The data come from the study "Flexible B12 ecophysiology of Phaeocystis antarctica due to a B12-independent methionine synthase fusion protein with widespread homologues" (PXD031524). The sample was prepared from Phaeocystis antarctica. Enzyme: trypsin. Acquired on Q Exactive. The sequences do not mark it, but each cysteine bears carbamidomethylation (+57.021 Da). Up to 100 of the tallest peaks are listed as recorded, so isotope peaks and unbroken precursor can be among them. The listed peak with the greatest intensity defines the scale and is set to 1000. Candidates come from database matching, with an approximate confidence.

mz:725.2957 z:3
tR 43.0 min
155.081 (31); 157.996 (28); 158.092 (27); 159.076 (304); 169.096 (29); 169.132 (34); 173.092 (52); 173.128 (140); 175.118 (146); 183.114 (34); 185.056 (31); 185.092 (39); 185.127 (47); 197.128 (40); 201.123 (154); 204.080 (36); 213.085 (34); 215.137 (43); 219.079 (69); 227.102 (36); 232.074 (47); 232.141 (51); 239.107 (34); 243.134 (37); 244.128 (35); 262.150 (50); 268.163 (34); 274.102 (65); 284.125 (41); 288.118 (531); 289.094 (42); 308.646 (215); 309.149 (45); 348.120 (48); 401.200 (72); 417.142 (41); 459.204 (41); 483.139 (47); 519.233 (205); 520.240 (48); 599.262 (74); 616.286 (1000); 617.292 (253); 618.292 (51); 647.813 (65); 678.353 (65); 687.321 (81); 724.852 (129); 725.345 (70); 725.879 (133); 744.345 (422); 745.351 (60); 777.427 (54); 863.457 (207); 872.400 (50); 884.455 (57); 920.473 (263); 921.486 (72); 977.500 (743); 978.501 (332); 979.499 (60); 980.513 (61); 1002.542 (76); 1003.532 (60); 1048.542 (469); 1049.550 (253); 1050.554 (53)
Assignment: AM[+15.9949]M[+15.9949]DFQLTGDCQGAPPSCR - 0.90
Calculated mass: 2172.8697 Da; Bond coverage: 7 of 18; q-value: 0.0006; Protein match: Uncharacterized protein (PANT1444_LOCUS16723, A0A7S0HVM5); Location: 66-84
Peak labels: y1 at 175.118, y4 at 519.233, y5 at 616.286, y5^2 at 308.646, y6 at 687.321, y7 at 744.345, y8 at 872.400, b2 at 219.079, y1-NH3 at 158.092, y5-NH3 at 599.262, b2-CH4SO at 155.081, b4-CH4SO at 417.142, internal-TGD at 274.102, y5^2 iso1 at 309.149, y4 iso1 at 520.240, y5 iso1 at 617.292, y5 iso2 at 618.292, y7 iso1 at 745.351
Another precursor seems to contribute: SAELAGGGGSSSLLSR, 2+, precursor 724.87. Ions: b2 at 159.076, y2 at 262.150, b3 at 288.118, b4 at 401.200, y9 at 863.457, y10 at 920.473, y11 at 977.500, y12 at 1048.542